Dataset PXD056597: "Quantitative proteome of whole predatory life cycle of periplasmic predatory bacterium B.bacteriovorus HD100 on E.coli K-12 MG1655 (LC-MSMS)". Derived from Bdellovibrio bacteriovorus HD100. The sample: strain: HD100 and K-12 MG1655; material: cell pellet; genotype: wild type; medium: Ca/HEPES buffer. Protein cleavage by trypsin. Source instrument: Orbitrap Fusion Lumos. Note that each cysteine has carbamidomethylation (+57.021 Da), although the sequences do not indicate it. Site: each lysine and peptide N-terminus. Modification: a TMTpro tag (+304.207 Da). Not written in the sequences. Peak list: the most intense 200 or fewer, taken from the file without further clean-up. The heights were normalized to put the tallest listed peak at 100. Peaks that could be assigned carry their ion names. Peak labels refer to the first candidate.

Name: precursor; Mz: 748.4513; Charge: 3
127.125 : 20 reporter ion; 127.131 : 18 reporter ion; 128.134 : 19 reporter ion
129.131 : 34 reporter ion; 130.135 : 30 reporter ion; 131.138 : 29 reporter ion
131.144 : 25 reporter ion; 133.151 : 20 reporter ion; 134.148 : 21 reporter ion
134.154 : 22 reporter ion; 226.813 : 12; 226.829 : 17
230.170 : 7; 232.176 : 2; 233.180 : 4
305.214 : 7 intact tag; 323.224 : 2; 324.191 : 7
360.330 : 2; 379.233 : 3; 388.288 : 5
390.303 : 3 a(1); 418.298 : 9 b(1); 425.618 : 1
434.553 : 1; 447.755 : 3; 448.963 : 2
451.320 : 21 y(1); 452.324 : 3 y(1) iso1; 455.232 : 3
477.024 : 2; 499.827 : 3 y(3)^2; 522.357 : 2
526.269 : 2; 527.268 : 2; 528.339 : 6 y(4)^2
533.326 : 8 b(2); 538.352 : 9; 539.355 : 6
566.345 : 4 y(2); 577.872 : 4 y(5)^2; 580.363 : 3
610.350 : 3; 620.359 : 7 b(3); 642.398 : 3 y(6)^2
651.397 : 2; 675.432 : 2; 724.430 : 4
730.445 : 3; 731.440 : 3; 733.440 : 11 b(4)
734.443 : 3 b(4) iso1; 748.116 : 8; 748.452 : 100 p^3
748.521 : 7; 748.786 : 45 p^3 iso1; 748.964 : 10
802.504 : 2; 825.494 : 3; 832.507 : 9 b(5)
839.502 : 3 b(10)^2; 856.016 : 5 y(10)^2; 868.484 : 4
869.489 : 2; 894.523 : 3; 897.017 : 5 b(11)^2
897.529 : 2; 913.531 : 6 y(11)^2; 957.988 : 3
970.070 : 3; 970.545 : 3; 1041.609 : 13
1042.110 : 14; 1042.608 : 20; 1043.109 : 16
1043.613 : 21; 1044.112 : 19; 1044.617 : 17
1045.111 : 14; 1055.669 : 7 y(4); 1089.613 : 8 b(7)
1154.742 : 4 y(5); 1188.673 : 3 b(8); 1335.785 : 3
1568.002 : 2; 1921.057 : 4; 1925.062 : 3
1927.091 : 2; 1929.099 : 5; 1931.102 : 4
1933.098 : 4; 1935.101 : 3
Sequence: LDSIVQEVGKDK
Estimated confidence: high, 99%
Precursor error: -1.5 ppm
Backbone bonds with an ion: 11 of 11
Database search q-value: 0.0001
Organism: Bdellovibrio bacteriovorus
Observed mass: 2242.332 Da
Order not shown by the fragments: none